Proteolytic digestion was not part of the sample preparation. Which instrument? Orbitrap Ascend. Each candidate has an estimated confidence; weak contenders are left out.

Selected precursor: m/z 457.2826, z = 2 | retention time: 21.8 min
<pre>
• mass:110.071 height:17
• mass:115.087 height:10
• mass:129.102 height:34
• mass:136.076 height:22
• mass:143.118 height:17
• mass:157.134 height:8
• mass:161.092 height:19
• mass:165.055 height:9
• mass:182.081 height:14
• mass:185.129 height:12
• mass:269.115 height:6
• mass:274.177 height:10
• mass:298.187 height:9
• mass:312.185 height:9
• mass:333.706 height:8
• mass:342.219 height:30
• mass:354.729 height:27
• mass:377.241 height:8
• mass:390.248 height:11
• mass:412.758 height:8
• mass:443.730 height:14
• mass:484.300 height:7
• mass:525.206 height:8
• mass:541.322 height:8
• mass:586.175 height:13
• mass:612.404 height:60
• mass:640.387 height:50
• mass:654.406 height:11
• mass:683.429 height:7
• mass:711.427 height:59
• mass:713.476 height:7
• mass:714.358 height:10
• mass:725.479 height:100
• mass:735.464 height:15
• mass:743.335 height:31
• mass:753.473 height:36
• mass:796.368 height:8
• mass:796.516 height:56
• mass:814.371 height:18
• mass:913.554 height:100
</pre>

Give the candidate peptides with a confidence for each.
* RKAQGVLAA | very strong

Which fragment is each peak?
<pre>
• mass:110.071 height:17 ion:unknown
• mass:115.087 height:10 ion:unknown
• mass:129.102 height:34 ion:unknown
• mass:136.076 height:22 ion:unknown
• mass:143.118 height:17 ion:unknown
• mass:157.134 height:8 ion:unknown
• mass:161.092 height:19 ion:y2
• mass:165.055 height:9 ion:unknown
• mass:182.081 height:14 ion:unknown
• mass:185.129 height:12 ion:unknown
• mass:269.115 height:6 ion:unknown
• mass:274.177 height:10 ion:y3
• mass:298.187 height:9 ion:unknown
• mass:312.185 height:9 ion:b6-NH3^2
• mass:333.706 height:8 ion:unknown
• mass:342.219 height:30 ion:unknown
• mass:354.729 height:27 ion:unknown
• mass:377.241 height:8 ion:b7^2
• mass:390.248 height:11 ion:unknown
• mass:412.758 height:8 ion:b8^2
• mass:443.730 height:14 ion:unknown
• mass:484.300 height:7 ion:b4
• mass:525.206 height:8 ion:unknown
• mass:541.322 height:8 ion:b5
• mass:586.175 height:13 ion:unknown
• mass:612.404 height:60 ion:unknown
• mass:640.387 height:50 ion:b6
• mass:654.406 height:11 ion:unknown
• mass:683.429 height:7 ion:unknown
• mass:711.427 height:59 ion:unknown
• mass:713.476 height:7 ion:unknown
• mass:714.358 height:10 ion:unknown
• mass:725.479 height:100 ion:a7
• mass:735.464 height:15 ion:b7-H2O
• mass:743.335 height:31 ion:unknown
• mass:753.473 height:36 ion:b7
• mass:796.368 height:8 ion:unknown
• mass:796.516 height:56 ion:unknown
• mass:814.371 height:18 ion:unknown
• mass:913.554 height:100 ion:precursor
</pre>

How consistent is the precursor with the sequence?
The m/z should be 457.2825 in theory, so the error is +0.2 ppm.

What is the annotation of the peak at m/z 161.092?
The peak at m/z 161.092 belongs to y2, i.e. the last 2 residues (AA), charge 1+.

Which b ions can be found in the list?
b4, b5, b6, b7 and b8.